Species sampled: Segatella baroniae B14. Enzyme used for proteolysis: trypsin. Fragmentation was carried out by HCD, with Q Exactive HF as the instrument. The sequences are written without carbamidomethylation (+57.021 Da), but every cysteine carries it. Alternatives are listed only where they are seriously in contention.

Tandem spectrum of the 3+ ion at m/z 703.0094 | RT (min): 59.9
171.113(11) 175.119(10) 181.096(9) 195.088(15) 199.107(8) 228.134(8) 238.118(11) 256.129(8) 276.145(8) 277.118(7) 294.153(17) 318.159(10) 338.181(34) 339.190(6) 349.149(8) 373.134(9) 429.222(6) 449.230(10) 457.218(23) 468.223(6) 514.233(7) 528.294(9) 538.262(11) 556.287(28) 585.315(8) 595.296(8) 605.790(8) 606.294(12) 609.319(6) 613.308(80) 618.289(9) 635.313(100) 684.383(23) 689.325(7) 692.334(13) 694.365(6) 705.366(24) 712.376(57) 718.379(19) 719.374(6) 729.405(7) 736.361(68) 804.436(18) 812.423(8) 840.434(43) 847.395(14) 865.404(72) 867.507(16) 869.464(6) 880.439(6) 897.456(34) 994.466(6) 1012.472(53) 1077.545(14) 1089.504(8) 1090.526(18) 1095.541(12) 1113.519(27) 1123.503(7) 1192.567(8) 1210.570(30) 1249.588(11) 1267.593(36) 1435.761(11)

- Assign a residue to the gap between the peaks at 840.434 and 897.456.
  Difference 57.022, in line with glycine (G) (residue mass 57.021).

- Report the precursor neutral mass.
  2106.006 Da = 3 × (m/z − 1.00728).

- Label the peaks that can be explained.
  171.113: PT-28 internal | 175.119: y1 | 181.096: PT-18 internal | 195.088: b2 | 199.107: PT internal | 228.134: VQ internal | 238.118: GPT-18 internal | 256.129: GPT internal | 276.145: b3-18 | 277.118: FE internal | 294.153: b3 | 318.159: y5(2+) | 338.181: y2 | 429.222: a4 | 449.230: b9(2+) | 457.218: b4 | 528.294: a5 | 538.262: y4 | 556.287: b5 | 585.315: a6 | 595.296: b6-18 | 605.790: y10(2+) | 606.294: y10(2+) 13C | 613.308: b6 | 618.289: y5-17 | 635.313: y5 | 684.383: a7 | 689.325: y12-18(2+) | 694.365: b7-18 | 712.376: b7 | 736.361: y6 | 840.434: b8 | 847.395: y7-18 | 865.404: y7 | 869.464: a9 | 897.456: b9 | 994.466: y8-18 | 1012.472: y8 | 1077.545: b11-18 | 1113.519: y9 | 1192.567: y10-18 | 1210.570: y10 | 1249.588: y11-18 | 1267.593: y11

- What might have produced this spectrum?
  - HGVYVGVQGPTFETPAEYR 99%